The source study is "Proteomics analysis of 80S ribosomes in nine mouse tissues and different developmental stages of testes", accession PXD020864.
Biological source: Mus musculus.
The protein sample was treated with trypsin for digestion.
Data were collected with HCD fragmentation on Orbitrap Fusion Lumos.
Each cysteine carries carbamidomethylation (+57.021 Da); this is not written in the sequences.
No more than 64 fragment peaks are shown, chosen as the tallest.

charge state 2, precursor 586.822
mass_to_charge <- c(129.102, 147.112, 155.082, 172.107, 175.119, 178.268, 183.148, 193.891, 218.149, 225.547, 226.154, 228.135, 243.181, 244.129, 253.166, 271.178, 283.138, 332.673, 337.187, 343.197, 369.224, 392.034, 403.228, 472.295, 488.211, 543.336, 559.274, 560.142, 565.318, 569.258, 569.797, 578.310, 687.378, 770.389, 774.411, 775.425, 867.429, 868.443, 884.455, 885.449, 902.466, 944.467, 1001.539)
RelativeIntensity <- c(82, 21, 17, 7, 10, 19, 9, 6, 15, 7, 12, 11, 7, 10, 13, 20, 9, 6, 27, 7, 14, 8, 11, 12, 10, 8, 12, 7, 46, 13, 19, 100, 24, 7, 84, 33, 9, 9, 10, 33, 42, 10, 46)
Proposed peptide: [+43.0058]-KVQSGNINAAK (85%)
Mods: carbamylation on the N-terminus; Theoretical neutral mass: 1171.6309 Da; Precursor neutral mass: 1171.629 Da
Peaks accounted for:
mz,ion
578.310,p-NH3++
774.411,y8
129.102,y1-H2O
1001.539,y10
902.466,y9
885.449,y9-NH3
687.378,y7
147.112,y1
271.178,b2
218.149,y2
253.166,b2-H2O
228.135,int. VQ
403.228,y4
884.455,b8
867.429,b8-NH3
172.107,b1
243.181,a2